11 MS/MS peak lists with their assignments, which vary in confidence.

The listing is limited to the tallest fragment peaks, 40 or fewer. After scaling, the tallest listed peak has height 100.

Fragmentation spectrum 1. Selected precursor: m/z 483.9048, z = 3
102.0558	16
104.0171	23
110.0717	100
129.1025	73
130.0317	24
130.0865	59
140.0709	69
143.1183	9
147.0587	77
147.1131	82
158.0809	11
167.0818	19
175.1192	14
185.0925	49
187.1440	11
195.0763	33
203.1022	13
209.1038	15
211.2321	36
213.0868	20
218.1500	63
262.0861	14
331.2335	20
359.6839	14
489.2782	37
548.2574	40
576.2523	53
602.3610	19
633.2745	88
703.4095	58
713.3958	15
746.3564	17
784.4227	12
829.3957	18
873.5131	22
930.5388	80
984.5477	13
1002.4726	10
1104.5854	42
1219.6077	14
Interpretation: ETDC[+71.0371]GTDRGILAK
Match confidence: probable
Peak assignments:
m/z 147.11: y1
m/z 218.15: y2
m/z 331.23: y3
m/z 873.51: y8
m/z 930.54: y9
m/z 1104.59: y10
m/z 1219.61: y11
m/z 129.10: y1-18
m/z 130.09: y1-17
m/z 213.09: b2-18
m/z 102.06: a1
m/z 203.10: a2

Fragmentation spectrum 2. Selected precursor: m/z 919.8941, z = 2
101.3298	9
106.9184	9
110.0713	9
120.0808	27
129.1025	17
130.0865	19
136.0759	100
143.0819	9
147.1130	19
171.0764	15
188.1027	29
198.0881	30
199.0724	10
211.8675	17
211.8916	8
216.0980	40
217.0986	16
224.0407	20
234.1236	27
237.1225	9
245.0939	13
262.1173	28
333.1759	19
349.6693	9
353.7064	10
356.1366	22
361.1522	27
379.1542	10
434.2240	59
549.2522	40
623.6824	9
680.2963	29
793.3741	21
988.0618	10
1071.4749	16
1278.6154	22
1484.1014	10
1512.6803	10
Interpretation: NTYGTGC[+71.0371]FMLMN[+0.9840]TGEK
Match confidence: probable
Peak assignments:
m/z 147.11: y1
m/z 333.18: y3
m/z 434.22: y4
m/z 549.25: y5
m/z 680.30: y6
m/z 793.37: y7
m/z 1071.47: y9
m/z 216.10: b2
m/z 379.15: b3
m/z 129.10: y1-18
m/z 130.09: y1-17
m/z 198.09: b2-18
m/z 199.07: b2-17
m/z 361.15: b3-18
m/z 188.10: a2
m/z 120.08: imm. F
m/z 136.08: imm. Y

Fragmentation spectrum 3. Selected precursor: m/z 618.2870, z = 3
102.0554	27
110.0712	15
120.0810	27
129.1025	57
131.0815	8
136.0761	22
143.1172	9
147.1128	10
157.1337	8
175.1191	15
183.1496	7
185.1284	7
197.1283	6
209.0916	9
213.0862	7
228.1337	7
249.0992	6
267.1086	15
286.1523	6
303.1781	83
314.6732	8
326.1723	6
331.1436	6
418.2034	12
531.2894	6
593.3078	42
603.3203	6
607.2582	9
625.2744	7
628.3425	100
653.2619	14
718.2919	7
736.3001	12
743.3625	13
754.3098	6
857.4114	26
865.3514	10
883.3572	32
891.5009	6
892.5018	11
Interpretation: EHAN[-17.0265]AFTELNDPIDQR
Match confidence: favoured
Peak assignments:
m/z 175.12: y1
m/z 303.18: y2
m/z 418.20: y3
m/z 531.29: y4
m/z 628.34: y5
m/z 314.67: y5^2
m/z 743.36: y6
m/z 857.41: y7
m/z 267.11: b2
m/z 653.26: b6
m/z 754.31: b7
m/z 883.36: b8
m/z 286.15: y2-17
m/z 249.10: b2-18
m/z 736.30: b7-18
m/z 865.35: b8-18
m/z 102.06: a1
m/z 625.27: a6
m/z 213.09: DP internal
m/z 228.13: LN internal
m/z 326.17: DPI internal
m/z 110.07: imm. H
m/z 120.08: imm. F

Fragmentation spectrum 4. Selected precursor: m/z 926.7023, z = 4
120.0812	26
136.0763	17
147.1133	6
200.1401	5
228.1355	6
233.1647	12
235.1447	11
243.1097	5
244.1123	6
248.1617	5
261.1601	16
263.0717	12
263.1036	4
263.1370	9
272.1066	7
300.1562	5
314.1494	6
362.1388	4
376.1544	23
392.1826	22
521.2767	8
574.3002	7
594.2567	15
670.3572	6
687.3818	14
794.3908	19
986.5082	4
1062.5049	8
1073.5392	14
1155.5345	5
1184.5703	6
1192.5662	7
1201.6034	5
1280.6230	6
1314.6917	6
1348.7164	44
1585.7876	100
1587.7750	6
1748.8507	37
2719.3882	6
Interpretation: IFLNQAPFSFDLSVM[+15.9949]DLYPC[+71.0371]LQSGGTLHC[+71.0371]VTK with an M+1 precursor
Match confidence: probable
Peak assignments:
m/z 147.11: y1
m/z 248.16: y2
m/z 521.28: y4
m/z 986.51: y9
m/z 1073.54: y10
m/z 1201.60: y11
m/z 1314.69: y12
m/z 1585.79: y14
m/z 1748.85: y15
m/z 1062.50: y18^2
m/z 261.16: b2
m/z 687.38: b6
m/z 1280.62: b11
m/z 1184.57: y11-17
m/z 670.36: b6-17
m/z 233.16: a2
m/z 200.14: LN-28 internal
m/z 228.14: LN internal
m/z 243.11: NQ internal
m/z 244.11: PC[+71.0371]-28 internal
m/z 263.07: M[+15.9949]D internal
m/z 263.10: FD internal
m/z 272.11: PC[+71.0371] internal
m/z 314.15: NQA internal
m/z 362.14: VM[+15.9949]D internal
m/z 376.15: M[+15.9949]DL internal
m/z 392.18: DLY internal
m/z 594.26: PFSFD internal
m/z 120.08: imm. F
m/z 136.08: imm. Y

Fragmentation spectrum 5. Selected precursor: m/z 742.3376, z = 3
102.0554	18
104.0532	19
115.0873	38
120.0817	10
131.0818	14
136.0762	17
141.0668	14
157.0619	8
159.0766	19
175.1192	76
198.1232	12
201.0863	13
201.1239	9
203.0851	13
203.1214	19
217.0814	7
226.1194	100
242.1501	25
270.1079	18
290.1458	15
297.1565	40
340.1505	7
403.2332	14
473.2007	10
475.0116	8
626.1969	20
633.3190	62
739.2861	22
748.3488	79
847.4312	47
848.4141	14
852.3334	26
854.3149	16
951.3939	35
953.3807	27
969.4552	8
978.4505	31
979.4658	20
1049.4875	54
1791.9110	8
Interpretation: ASENAEIDVPQAMVDTELDR plus a sodium ion in place of a proton (+21.982 Da), site not determined
Match confidence: probable
Peak assignments:
m/z 175.12: y1
m/z 290.15: y2
m/z 403.23: y3
m/z 633.32: y5
m/z 748.35: y6
m/z 847.43: y7
m/z 978.45: y8
m/z 1049.49: y9
m/z 969.46: y17^2
m/z 159.08: b2
m/z 473.20: b5
m/z 852.33: b8
m/z 951.39: b9
m/z 141.07: b2-18
m/z 270.11: b3-18
m/z 131.08: a2
m/z 198.12: PQ-28 internal
m/z 203.09: AM internal
m/z 217.08: SE internal
m/z 226.12: PQ internal
m/z 297.16: PQA internal
m/z 102.06: imm. E
m/z 104.05: imm. M

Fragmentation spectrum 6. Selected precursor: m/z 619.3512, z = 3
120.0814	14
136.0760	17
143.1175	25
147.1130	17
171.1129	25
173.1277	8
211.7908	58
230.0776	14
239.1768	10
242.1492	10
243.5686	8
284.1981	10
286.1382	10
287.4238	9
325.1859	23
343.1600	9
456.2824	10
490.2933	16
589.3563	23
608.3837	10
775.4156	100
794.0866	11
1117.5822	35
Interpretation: VATAIGLLGGDIGEVE[+14.0157]TVK
Match confidence: outside chance
Peak assignments:
m/z 147.11: y1
m/z 490.29: y4
m/z 589.36: y5
m/z 775.42: y7
m/z 1117.58: y11
m/z 171.11: b2
m/z 456.28: b5
m/z 325.19: b4-18
m/z 608.38: b7-18
m/z 143.12: a2
m/z 230.08: GGD internal
m/z 242.15: AIG internal
m/z 284.20: IGL internal
m/z 286.14: GDI internal
m/z 343.16: LGGD internal

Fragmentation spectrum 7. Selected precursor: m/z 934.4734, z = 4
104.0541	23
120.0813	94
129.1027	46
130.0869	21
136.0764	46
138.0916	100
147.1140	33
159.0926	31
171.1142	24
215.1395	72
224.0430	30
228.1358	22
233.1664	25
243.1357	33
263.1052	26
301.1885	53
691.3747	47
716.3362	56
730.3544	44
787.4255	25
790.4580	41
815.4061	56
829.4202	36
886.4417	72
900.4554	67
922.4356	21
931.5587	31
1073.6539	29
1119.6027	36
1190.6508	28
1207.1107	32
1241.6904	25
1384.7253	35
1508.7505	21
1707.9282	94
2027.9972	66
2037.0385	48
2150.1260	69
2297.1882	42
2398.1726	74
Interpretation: MFNTIGVIGLGVMGSNIALNMANKGENVAVYNYTR with an M+3 precursor
Match confidence: uncertain
Could also be: MFN[+0.9840]TIGVIGLGVMGSNIALNMANKGENVAVYNYTR with an M+2 precursor (outside chance)
The extra dalton could be deamidation or an isotope peak.
Peak assignments for the first candidate:
m/z 716.34: y5
m/z 815.41: y6
m/z 886.44: y7
m/z 922.44: y16^2
m/z 2028.00: y18
m/z 228.14: GLG internal
m/z 104.05: imm. M
m/z 120.08: imm. F
m/z 136.08: imm. Y

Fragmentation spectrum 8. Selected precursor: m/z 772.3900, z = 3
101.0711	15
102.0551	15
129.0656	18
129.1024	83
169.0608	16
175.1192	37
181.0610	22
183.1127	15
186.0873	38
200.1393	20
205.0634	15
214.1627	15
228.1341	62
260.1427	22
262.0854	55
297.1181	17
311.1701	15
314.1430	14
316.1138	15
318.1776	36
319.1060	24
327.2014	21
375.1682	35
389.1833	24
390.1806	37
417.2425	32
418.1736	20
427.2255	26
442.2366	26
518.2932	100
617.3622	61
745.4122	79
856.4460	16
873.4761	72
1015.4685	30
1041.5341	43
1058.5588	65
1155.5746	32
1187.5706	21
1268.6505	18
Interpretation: MKEPTLDEALEGQQQVTVE[+14.0157]R
Match confidence: probable
Mods: methylation on E19 | Formula: C97H163N27O36S | Calculated monoisotopic mass: 2314.1475 Da | Precursor error: +0.3 ppm | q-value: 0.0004 | Stretches of unproven order: M1-K2, P4-A9, L10-E11, G12-Q13
Peak assignments:
m/z 175.12: y1
m/z 318.18: y2
m/z 417.24: y3
m/z 518.29: y4
m/z 617.36: y5
m/z 745.41: y6
m/z 873.48: y7
m/z 1058.56: y9
m/z 260.14: b2
m/z 389.18: b3
m/z 1015.47: b9
m/z 856.45: y7-17
m/z 1041.53: y9-17
m/z 186.09: GQ internal
m/z 200.14: QV-28 internal
m/z 228.13: QV internal
m/z 314.14: GQQ internal
m/z 316.11: DEA internal
m/z 101.07: imm. Q
m/z 102.06: imm. E

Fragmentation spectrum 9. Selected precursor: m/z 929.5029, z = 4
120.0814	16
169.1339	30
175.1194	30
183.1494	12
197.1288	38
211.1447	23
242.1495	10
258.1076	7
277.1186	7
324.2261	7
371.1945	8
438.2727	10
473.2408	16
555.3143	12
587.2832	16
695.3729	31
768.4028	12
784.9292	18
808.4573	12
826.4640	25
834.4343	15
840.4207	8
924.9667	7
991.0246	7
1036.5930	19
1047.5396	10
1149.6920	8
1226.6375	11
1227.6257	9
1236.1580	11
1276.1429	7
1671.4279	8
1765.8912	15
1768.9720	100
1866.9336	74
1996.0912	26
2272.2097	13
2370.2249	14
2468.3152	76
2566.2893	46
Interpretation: IALQELSAPLIPVFENITVMPLVGTIDT[+79.9663]ERAKR
Match confidence: uncertain
Could also be: IALQELSAPLIPVFENITVMPLVGT[+79.9663]IDTERAKR (outside chance)
The doubt is over which residue is modified.
Peak assignments for the first candidate:
m/z 175.12: y1
m/z 840.42: y6
m/z 768.40: y13^2
m/z 1765.89: y15
m/z 1866.93: y16
m/z 1047.54: y18^2
m/z 2370.22: y20
m/z 2566.29: y22
m/z 555.31: b5
m/z 826.46: b8
m/z 1036.59: b10
m/z 1149.69: b11
m/z 784.93: y14-98^2
m/z 1768.97: y16-98
m/z 924.97: y16-18^2
m/z 1996.09: y18-98
m/z 2272.21: y20-98
m/z 1226.64: y21-17^2
m/z 2468.32: y22-98
m/z 808.46: b8-18
m/z 169.13: PV-28 internal
m/z 183.15: PL-28 internal
m/z 197.13: PV internal
m/z 211.14: PL internal
m/z 242.15: LQ internal
m/z 258.11: QE internal
m/z 277.12: FE internal
m/z 324.23: PLI internal
m/z 371.19: LQE internal
m/z 473.24: PVFE internal
m/z 587.28: PVFEN internal
m/z 120.08: imm. F

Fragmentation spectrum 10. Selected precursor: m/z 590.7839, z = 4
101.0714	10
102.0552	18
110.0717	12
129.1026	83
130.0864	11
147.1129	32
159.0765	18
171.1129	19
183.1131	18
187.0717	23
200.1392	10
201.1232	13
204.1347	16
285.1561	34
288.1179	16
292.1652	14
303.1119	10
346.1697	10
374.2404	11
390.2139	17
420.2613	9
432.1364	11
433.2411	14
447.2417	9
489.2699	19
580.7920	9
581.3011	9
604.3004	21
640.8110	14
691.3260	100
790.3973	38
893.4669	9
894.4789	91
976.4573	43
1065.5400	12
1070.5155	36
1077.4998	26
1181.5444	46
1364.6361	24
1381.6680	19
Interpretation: KYKPNM[+15.9949]TC[+71.0371]QVTGEVSDDNLK with an M+3 precursor
Match confidence: probable
Peak assignments:
m/z 147.11: y1
m/z 374.24: y3
m/z 489.27: y4
m/z 604.30: y5
m/z 691.33: y6
m/z 346.17: y6^2
m/z 790.40: y7
m/z 976.46: y9
m/z 1077.50: y10
m/z 292.17: b2
m/z 420.26: b3
m/z 1181.54: b9
m/z 640.81: b10^2
m/z 1381.67: b11
m/z 129.10: y1-18
m/z 130.09: y1-17
m/z 1364.64: b11-17
m/z 159.08: TG internal
m/z 183.11: VT-18 internal
m/z 187.07: GE internal
m/z 201.12: VT internal
m/z 288.12: TGE internal
m/z 303.11: C[+71.0371]Q internal
m/z 432.14: SDDN internal
m/z 101.07: imm. Q
m/z 102.06: imm. E

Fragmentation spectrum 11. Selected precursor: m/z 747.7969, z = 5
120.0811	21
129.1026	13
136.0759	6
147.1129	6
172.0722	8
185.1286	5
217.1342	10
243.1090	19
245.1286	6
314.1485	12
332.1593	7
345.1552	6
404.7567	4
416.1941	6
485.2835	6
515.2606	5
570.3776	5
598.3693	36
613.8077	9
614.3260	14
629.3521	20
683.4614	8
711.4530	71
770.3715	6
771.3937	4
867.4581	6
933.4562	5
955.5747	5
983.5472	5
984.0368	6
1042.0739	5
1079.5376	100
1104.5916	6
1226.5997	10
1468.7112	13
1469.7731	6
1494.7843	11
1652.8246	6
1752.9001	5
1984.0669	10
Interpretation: RNITILPFSAENIKPGMTVIAGNAFPDTHPE[+14.0157]IEK
Match confidence: outside chance
Could also be: RNITILPFSAENIKPGMTVIAGNAFPDTHPEIE[+14.0157]K (outside chance)
The doubt is over which residue is modified.
Peak assignments for the first candidate:
m/z 147.11: y1
m/z 629.35: y5
m/z 867.46: y7
m/z 1079.54: y9
m/z 1226.60: y10
m/z 613.81: y10^2
m/z 1468.71: y13
m/z 770.37: y14^2
m/z 1652.82: y15
m/z 485.28: b4
m/z 598.37: b5
m/z 711.45: b6
m/z 404.76: b7^2
m/z 955.57: b8
m/z 1984.07: b18
m/z 1042.07: b19^2
m/z 129.10: y1-18
m/z 683.46: a6
m/z 172.07: GN internal
m/z 185.13: IA internal
m/z 217.13: PF-28 internal
m/z 243.11: AGN internal
m/z 245.13: PF internal
m/z 314.15: AGNA internal
m/z 332.16: PFS internal
m/z 120.08: imm. F

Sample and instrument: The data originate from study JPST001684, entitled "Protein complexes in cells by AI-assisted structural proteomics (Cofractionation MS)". The sample was obtained from Bacillus subtilis subsp. subtilis str. 168. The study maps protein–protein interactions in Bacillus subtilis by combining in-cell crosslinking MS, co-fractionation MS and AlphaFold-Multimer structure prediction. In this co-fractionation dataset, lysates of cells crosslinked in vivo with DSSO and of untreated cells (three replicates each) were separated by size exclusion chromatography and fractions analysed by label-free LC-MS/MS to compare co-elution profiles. Protease used: trypsin. The instrument in this experiment was Q Exactive.